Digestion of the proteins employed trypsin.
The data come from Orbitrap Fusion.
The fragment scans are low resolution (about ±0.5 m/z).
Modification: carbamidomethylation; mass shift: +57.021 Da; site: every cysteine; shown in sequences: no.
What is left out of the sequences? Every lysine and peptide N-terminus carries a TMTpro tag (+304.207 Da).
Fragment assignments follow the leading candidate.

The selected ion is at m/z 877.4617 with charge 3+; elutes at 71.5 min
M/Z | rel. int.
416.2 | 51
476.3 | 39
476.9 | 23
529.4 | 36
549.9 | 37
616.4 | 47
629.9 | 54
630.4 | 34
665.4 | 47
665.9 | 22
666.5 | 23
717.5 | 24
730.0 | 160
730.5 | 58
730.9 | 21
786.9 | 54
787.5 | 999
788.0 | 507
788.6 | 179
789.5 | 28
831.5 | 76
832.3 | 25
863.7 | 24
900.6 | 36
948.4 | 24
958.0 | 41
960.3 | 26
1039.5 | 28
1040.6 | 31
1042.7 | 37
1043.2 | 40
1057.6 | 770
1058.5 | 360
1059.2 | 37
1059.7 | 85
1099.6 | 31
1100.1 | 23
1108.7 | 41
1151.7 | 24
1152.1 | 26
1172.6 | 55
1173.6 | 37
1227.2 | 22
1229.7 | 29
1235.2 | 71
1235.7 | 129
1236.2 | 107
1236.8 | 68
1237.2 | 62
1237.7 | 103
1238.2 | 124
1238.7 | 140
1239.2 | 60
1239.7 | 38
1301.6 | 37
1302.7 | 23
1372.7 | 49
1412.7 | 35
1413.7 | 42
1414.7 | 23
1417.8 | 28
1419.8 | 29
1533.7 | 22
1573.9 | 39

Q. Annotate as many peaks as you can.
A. 416.2 is y4, 616.4 is y6 +SI, 717.5 is y7 +T, 831.5 is y8 +N, 1057.6 is y10 +PE, 1172.6 is y11 +D, 1301.6 is y12 +E, 1372.7 is y13 +A, 476.3 is b3(2+) +KLT, 549.9 is b4(2+) +F, 629.9 is b5(2+) +C, 665.4 is b6(2+) +A, 730.0 is b7(2+) +E, 1573.9 is b8 +D, 787.5 is b8(2+), 900.6 is b10(2+) +PE, 1151.7 is b15(2+), 832.3 is y8 iso1, 1058.5 is y10 iso1, 1173.6 is y11 iso1, 1302.7 is y12 iso1

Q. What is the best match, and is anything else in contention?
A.
* KLTFCAEDPENTSISPGR (confidence 0.99)